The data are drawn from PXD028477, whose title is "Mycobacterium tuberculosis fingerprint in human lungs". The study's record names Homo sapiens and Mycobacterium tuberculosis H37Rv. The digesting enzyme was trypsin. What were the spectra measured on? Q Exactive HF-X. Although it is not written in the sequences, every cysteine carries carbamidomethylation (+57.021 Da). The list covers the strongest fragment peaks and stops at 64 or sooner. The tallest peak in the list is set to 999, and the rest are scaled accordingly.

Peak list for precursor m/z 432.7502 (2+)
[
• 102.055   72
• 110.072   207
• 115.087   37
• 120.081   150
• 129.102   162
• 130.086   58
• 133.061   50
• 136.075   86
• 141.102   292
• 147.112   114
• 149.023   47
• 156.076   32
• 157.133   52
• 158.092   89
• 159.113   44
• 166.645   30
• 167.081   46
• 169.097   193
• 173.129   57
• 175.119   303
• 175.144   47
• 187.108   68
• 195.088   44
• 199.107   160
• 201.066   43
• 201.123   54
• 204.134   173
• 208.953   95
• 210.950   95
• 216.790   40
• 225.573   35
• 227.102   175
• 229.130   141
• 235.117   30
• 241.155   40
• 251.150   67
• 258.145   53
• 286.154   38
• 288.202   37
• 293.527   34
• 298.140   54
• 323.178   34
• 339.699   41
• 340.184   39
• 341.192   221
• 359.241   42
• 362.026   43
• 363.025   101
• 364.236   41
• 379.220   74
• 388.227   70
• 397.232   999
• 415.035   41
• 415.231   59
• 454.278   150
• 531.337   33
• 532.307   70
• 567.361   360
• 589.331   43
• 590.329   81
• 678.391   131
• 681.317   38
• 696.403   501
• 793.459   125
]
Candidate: APELLHGK
Confidence: 99%
Alternative assignments: none
Monoisotopic mass: 863.4865 Da | Mass error: -0.8 ppm | Explained intensity: 66% | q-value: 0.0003 | Protein: Anthranilate synthase component 2 (trpG, P9WN35) | Organism: Mycobacterium tuberculosis
Assigned peaks: 147.112 y1+ | 204.134 y2+ | 341.192 y3+ | 454.278 y4+ | 567.361 y5+ | 696.403 y6+ | 793.459 y7+ | 397.232 y7++ | 169.097 b2+ | 298.140 b3+ | 129.102 y1-H2O+ | 130.086 y1-NH3+ | 187.108 y2-NH3+ | 678.391 y6-H2O+ | 339.699 y6-H2O++ | 388.227 y7-H2O++ | 141.102 a2+ | 195.088 int HG | 199.107 int PE-CO | 227.102 int PE | 251.150 int LH | 340.184 int PEL | 364.236 int LLH | 590.329 int PELLH | 102.055 imm E | 110.072 imm H